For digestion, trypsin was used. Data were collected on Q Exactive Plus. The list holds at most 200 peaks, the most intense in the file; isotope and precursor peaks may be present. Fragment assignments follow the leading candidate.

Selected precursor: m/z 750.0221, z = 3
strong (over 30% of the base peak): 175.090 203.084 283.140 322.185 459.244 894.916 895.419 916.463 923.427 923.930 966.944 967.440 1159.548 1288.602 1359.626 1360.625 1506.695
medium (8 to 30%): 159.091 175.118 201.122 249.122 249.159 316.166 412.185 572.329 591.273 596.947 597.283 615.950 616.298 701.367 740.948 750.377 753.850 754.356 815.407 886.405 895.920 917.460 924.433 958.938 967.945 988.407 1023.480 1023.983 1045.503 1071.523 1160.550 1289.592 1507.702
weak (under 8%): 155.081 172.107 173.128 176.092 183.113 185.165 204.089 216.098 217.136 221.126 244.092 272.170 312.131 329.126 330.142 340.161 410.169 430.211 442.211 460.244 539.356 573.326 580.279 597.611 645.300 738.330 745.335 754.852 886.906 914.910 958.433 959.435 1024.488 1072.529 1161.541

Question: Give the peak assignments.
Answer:
- 155.081: GP internal
- 173.128: LS-CO internal
- 175.090: a2+
- 175.118: y1+
- 176.092: a2+ isotope
- 183.113: LS-H2O internal
- 201.122: LS internal
- 203.084: b2+
- 204.089: b2+ isotope
- 216.098: TN internal
- 244.092: EN internal
- 283.140: PGQ internal
- 316.166: b3+
- 322.185: y2+
- 340.161: GPGQ internal
- 442.211: b5-H2O+
- 459.244: y3+
- 460.244: y3+ isotope
- 572.329: y4+
- 580.279: y9++
- 701.367: y5+
- 745.335: y12-NH3++
- 753.850: y12++
- 754.356: y12++ isotope
- 754.852: y12++ 2nd isotope
- 815.407: y6+
- 886.405: y15-NH3++
- 886.906: y15-NH3++ isotope
- 894.916: y15++
- 895.419: y15++ isotope
- 895.920: y15++ 2nd isotope
- 914.910: y16-NH3++
- 916.463: y7+
- 917.460: y7+ isotope
- 923.427: y16++
- 923.930: y16++ isotope
- 924.433: y16++ 2nd isotope
- 958.433: y17-NH3++
- 966.944: y17++
- 967.440: y17++ isotope
- 967.945: y17++ 2nd isotope
- 1023.480: y18++
- 1023.983: y18++ isotope
- 1024.488: y18++ 2nd isotope
- 1045.503: y8+
- 1159.548: y9+
- 1160.550: y9+ isotope
- 1288.602: y10+
- 1359.626: y11+
- 1360.625: y11+ isotope
- 1506.695: y12+
- 1507.702: y12+ isotope

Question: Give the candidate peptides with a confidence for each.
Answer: {"AMLSGPGQFAENETNEIHFR": "confident, 99%"}

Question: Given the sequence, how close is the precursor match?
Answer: Against the calculated m/z of 750.0199, the error is +2.9 ppm.

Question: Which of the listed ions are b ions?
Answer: b2 and b3.

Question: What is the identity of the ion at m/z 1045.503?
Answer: The peak at m/z 1045.503 belongs to y8+, i.e. the last 8 residues (ETNEIHFR), charge 1+.

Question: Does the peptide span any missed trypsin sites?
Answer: None present.